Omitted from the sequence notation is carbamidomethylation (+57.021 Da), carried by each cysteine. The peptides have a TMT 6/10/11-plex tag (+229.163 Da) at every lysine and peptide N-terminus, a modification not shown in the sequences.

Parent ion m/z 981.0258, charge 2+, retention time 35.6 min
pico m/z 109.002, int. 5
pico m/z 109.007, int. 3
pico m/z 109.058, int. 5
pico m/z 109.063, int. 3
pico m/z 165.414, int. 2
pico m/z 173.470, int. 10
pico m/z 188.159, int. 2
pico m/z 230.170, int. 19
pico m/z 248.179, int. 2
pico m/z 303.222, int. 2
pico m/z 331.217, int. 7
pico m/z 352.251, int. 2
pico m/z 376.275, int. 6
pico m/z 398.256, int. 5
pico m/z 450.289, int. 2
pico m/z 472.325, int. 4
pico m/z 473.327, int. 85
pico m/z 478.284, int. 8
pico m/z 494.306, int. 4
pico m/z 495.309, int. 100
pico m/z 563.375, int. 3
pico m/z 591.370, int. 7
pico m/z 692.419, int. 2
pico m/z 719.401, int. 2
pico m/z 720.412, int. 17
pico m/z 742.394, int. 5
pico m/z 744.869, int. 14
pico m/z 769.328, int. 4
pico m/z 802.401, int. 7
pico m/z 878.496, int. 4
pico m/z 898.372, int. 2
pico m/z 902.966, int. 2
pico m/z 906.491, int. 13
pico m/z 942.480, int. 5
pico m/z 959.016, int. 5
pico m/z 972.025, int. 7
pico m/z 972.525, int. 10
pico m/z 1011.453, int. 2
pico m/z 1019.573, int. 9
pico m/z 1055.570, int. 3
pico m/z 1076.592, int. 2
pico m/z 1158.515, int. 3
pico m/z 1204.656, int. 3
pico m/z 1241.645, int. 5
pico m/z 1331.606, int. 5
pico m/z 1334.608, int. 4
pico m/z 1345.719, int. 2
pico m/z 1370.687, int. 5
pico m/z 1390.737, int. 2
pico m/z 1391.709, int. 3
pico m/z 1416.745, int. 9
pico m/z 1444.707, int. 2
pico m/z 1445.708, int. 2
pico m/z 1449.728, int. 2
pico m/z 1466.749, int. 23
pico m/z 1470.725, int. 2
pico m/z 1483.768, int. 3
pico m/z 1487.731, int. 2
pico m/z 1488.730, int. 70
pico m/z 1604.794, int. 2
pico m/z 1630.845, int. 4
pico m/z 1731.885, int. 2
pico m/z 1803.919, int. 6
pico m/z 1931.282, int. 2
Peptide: TFIEWIGQFDPK with a sodium ion in place of a proton (+21.982 Da); the site is not settled
Estimated probability: 90%
Fragment matches: 230.170 is whole tag, 303.222 is a1, 331.217 is b1, 376.275 is y1, 450.289 is a2, 473.327 is y2, 478.284 is b2, 563.375 is a3, 591.370 is b3, 692.419 is a4, 720.412 is b4, 742.394 is y10^2, 878.496 is a5, 906.491 is b5, 942.480 is y6, 972.025 is prec-H2O^2, 972.525 is prec-NH3^2, 1019.573 is b6, 1055.570 is y7, 1076.592 is b7, 1204.656 is b8, 1241.645 is y8, 1370.687 is y9, 1466.749 is y10-NH3, 1470.725 is b10-H2O, 1483.768 is y10, 1488.730 is b10, 1630.845 is y11

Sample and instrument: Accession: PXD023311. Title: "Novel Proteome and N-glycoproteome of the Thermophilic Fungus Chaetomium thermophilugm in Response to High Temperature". The sample was prepared from Thermochaetoides thermophila. Conditions of this sample: strain: CGMCC 3.17990; material: mycelium; medium: CCM medium; time: 3 days growth; temperature: 30, 50 and 55 °C mixed in one TMT set; fraction: 17. Proteins were subjected to digestion with trypsin. MS/MS on Q Exactive Plus, fragmentation by HCD.